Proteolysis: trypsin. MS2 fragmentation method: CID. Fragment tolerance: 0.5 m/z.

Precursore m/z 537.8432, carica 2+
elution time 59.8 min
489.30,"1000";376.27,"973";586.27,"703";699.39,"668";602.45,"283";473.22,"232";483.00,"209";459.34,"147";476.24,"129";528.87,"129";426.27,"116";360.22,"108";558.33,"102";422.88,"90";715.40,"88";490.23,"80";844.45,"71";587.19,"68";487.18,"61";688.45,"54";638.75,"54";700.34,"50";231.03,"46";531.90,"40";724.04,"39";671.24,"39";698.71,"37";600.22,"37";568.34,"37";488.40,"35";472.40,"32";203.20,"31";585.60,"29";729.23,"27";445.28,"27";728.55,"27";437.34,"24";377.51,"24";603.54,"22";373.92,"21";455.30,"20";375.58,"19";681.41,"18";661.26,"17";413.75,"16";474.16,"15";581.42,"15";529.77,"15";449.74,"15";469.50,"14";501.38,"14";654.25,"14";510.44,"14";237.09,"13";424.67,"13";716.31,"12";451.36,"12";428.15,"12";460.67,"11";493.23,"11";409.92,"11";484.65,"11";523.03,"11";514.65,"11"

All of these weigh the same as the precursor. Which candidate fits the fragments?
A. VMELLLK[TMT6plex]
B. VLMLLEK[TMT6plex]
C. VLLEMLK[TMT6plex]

VMELLLK[TMT6plex], candidate A. Series b and y, matched ions: 12 for A, 3 for B and 7 for C.

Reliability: confident
What each peak is: y1 at 376.27, y2 at 489.30, y3 at 602.45, y4 at 715.40, y5 at 844.45, y5++ at 422.88, b2 at 231.03, b3 at 360.22, b4 at 473.22, b5 at 586.27, b6 at 699.39, b4-H2O at 455.30, b5-H2O at 568.34, a2 at 203.20, a4 at 445.28, a5 at 558.33, prec-H2O++ at 528.87, b4 13C at 474.16, y2 13C at 490.23, b5 13C at 587.19, y3 13C at 603.54, b6 13C at 700.34, y4 13C at 716.31